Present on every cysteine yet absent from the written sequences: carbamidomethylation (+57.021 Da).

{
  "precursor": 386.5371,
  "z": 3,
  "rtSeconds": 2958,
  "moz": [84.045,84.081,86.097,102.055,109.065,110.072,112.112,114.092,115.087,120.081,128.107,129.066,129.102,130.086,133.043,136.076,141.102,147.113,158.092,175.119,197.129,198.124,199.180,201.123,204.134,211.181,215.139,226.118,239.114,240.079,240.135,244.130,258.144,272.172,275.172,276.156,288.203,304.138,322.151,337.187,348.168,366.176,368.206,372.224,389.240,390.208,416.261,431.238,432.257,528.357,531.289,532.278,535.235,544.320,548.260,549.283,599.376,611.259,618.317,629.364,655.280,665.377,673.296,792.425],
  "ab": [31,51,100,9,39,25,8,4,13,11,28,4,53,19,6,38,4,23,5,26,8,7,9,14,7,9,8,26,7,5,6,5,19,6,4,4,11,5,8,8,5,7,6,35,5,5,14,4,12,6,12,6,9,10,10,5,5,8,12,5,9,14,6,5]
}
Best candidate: (+26)-TTHYGSLPQK - more likely than not, 75%
Neutral mass: 1156.589 Da
Fragment annotation:
86.097,imm(L/I)
129.102,y1-H2O
84.081,imm(K-NH3)
136.076,imm(Y)
372.224,y3
84.045,imm(Q-NH3)
110.072,imm(H)
147.113,y1
130.086,y1-NH3
258.144,y2-NH3
201.123,a2
655.280,b6-H2O
366.176,b3
673.296,b6
792.425,y7
629.364,y6
348.168,b3-H2O
275.172,y2

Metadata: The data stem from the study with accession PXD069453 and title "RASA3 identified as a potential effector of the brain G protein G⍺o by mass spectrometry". Sample: Mus musculus. Whole brain lysate pretreated with GDP or GTPγS; anti-Gαo or control IgG crosslinked-bead IP; short SDS-PAGE gel plug, in-gel trypsin digestion; nanoACQUITY UPLC C18, Q Exactive Plus DDA HCD. Experimental condition: material: whole brain lysate immunoprecipitate; treatment: anti-Gαo IP, GTPγS; dose: 100 µM nucleotide; extract: gel plug in-gel tryptic digest. The digestion used trypsin. The experiment used Q Exactive Plus as its mass spectrometer.